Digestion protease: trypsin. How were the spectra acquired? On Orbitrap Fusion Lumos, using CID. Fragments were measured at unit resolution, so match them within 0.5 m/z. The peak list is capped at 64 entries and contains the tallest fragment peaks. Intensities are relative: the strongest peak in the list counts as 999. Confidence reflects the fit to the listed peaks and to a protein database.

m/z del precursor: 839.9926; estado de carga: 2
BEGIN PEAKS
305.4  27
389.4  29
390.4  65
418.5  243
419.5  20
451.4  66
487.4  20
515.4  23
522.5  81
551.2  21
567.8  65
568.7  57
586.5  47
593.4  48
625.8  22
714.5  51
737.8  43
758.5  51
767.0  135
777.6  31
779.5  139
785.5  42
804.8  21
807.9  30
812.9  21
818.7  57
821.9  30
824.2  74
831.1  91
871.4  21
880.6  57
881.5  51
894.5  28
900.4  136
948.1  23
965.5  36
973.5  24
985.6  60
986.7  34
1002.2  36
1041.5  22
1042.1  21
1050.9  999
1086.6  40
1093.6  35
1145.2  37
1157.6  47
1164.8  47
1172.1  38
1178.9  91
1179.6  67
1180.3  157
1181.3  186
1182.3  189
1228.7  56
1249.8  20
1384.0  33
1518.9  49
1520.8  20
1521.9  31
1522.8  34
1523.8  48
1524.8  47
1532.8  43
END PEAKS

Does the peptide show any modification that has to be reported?
Yes. Modification(s): a TMTpro tag on the N-terminus and a TMTpro tag on K10.

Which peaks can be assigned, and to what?
451.4 -> y1; 522.5 -> y2; 593.4 -> y3; 779.5 -> y4; 894.5 -> y5; 965.5 -> y6; 1093.6 -> y7; 1164.8 -> y8; 515.4 -> b2; 586.5 -> b3; 714.5 -> b4; 785.5 -> b5; 900.4 -> b6; 1086.6 -> b7; 1157.6 -> b8; 1228.7 -> b9; 487.4 -> a2; 831.1 -> precursor-18^2+

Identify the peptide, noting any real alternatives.
[TMTpro]-PLAQADWAAK[TMTpro], probability 0.99

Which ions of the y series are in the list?
y1, y2, y3, y4, y5, y6, y7 and y8.

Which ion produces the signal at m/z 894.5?
m/z 894.5 is y5: the last 5 residues (DWAAK), charge 1+.